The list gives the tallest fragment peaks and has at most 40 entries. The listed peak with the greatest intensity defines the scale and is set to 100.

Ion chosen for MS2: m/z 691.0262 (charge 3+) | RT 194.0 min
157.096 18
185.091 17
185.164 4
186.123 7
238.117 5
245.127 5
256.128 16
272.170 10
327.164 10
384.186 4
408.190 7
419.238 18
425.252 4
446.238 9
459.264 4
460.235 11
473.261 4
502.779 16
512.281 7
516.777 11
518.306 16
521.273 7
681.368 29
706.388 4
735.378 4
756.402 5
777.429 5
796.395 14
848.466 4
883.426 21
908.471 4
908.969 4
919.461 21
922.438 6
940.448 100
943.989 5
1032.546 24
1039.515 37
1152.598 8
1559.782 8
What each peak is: 272.170 y2+ | 419.238 y3+ | 518.306 y4+ | 681.368 y5+ | 796.395 y6+ | 883.426 y7+ | 940.448 y8+ | 1039.515 y9+ | 1152.598 y10+ | 1559.782 y13+ | 908.471 y16++ | 943.989 y17++ | 185.091 b2+ | 256.128 b3+ | 327.164 b4+ | 384.186 b5+ | 512.281 b6+ | 756.402 b8+ | 919.461 b9+ | 460.235 b9++ | 1032.546 b10+ | 516.777 b10++ | 922.438 y8-H2O+ | 238.117 b3-H2O+ | 157.096 a2+ | 186.123 GK internal | 245.127 PF internal | 408.190 PFY internal | 521.273 PFYL internal | 908.969 y16++ M+1
Putative peptide: SPAAGKPFYLVGSDYVFPR
Confidence: firm
Mods: none; Molecular formula: C99H143N23O26; Monoisotopic mass: 2070.0575 Da; Precursor mass error: -0.3 ppm; Backbone bonds with an ion: 15 of 18; Residues whose order the peaks leave open: S1-P2, P7-F8, P18-R19

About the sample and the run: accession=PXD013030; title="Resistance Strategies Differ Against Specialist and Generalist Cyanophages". Experimental condition: organism: Synechococcus; treatment: cyanophage infection. The digest was prepared with trypsin. Instrument used: Q Exactive. Fragmentation used: HCD.